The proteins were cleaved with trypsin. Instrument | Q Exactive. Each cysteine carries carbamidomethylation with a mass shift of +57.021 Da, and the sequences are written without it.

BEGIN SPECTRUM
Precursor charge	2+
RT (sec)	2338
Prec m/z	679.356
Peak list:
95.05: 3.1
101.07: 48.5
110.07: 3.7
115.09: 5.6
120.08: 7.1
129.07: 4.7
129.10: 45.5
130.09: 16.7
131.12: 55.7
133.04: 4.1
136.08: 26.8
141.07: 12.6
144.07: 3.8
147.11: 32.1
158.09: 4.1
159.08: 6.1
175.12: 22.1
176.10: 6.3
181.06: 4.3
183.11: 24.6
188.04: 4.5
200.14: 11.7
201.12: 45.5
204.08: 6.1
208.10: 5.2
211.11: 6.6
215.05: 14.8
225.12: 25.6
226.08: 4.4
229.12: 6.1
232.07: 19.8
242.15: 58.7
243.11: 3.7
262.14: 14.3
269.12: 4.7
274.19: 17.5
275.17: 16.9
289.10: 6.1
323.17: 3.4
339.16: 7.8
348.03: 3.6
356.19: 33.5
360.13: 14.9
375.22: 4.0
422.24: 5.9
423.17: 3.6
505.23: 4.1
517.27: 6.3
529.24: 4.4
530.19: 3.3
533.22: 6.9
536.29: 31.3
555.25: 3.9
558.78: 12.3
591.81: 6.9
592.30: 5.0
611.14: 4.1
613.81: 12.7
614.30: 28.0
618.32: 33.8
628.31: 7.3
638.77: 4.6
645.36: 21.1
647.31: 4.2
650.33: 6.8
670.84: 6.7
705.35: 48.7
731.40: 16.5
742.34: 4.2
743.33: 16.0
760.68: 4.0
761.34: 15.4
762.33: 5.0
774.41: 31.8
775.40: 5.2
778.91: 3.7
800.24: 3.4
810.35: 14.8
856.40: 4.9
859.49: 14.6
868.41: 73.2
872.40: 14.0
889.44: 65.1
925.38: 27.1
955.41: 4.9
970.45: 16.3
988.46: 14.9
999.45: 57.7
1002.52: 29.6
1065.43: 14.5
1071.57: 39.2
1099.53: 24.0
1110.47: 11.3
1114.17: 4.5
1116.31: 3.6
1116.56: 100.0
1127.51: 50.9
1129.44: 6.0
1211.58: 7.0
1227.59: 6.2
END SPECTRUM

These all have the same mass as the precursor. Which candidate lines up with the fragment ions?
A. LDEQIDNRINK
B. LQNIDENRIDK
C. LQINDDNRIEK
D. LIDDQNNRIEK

The answer is B, LQNIDENRIDK. Totals of matched b and y ions: 3 for A, 12 for B, 7 for C and 2 for D.

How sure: firm, 99%
Peaks accounted for: 101.07 [imm. Q] | 129.10 [y1-H2O] | 130.09 [y1-NH3] | 147.11 [y1] | 225.12 [b2-NH3] | 242.15 [b2] | 262.14 [y2] | 339.16 [b3-NH3] | 356.19 [b3] | 375.22 [y3] | 558.78 [y9(2+)] | 613.81 [y10-H2O(2+)] | 614.30 [y10-NH3(2+)] | 645.36 [y5] | 670.84 [precursor-NH3(2+)] | 774.41 [y6] | 810.35 [b7-NH3] | 872.40 [y7-NH3] | 889.44 [y7] | 1002.52 [y8] | 1099.53 [y9-NH3] | 1116.56 [y9] | 1211.58 [b10] | 1227.59 [y10-NH3]